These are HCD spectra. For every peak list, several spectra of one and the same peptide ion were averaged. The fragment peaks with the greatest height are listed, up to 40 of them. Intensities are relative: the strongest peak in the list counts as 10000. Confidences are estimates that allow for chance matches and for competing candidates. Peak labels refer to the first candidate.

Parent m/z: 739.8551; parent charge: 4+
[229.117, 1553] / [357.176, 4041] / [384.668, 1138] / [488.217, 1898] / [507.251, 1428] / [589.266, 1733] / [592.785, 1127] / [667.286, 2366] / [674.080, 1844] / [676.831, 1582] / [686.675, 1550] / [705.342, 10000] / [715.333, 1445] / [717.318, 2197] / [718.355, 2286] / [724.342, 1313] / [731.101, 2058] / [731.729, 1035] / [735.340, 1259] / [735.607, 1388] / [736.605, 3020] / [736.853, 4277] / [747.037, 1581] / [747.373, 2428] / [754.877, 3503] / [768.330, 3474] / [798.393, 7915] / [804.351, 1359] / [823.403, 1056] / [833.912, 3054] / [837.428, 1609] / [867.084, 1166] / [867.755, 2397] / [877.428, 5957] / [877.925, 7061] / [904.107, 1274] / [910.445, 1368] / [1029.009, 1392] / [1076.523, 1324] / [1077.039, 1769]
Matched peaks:
507.251  y5
667.286  y6 +C(+57.02)
768.330  y7 +T
384.668  y7(2+)
676.831  y12(2+)
705.342  y13(2+) +G
754.877  y14(2+) +V
798.393  y15(2+) +S
833.912  y16(2+) +A
877.428  y17(2+) +S
747.037  y22(3+)
229.117  b2 +DI
357.176  b3 +Q
488.217  b4 +M
589.266  b5 +T
747.373  y22(3+) 13C
877.925  y17(2+) 13C
Call: DIQMTQ(+0.98)SPSTLSASVGDRVTITC(+57.02)SASSR
Probability correct: 0.99
PTMs: deamidation on Q6 and carbamidomethylation on C23 | Formula: C118H202N36O48S2 | Monoisotopic mass: 2955.3914 Da | Bond coverage: 14 of 27 | Residues the ladder does not order: D1-I2, S7-L11, D17-I21, S24-R28